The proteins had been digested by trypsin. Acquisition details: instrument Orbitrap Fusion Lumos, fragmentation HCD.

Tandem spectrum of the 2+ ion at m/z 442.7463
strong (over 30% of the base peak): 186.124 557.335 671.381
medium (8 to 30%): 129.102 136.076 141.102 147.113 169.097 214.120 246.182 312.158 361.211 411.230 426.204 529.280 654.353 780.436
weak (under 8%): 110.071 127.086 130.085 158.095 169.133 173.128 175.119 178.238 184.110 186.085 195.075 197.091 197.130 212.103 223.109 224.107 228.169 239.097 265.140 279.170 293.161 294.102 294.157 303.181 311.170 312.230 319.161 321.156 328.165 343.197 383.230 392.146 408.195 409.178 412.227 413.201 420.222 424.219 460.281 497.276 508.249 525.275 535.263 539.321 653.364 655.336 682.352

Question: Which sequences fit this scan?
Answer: NVNPVDVK (high)

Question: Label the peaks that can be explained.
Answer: {"y1-H2O": 129.10, "y1-NH3": 130.09, "y1": 147.11, "int(PV-CO)": 169.13, "int(NP-CO)": 184.11, "a2": 186.12, "b2-NH3": 197.09, "int(PV)": 197.13, "int(NP)": 212.10, "b2": 214.12, "y2": 246.18, "y5 2+": 279.17, "int(PVD)": 312.16, "b3": 328.17, "y3-H2O": 343.20, "y3": 361.21, "b4-NH3": 408.20, "int(PVDV)": 411.23, "int(NPVD)": 426.20, "y4": 460.28, "y5-H2O": 539.32, "y5": 557.34, "y6-H2O": 653.36, "y6-NH3": 654.35, "y6": 671.38}

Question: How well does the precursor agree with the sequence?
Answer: The expected m/z is 442.7454, making the error +1.9 ppm.

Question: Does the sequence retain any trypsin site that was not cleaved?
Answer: Count: 0.

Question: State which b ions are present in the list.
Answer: b2 and b3.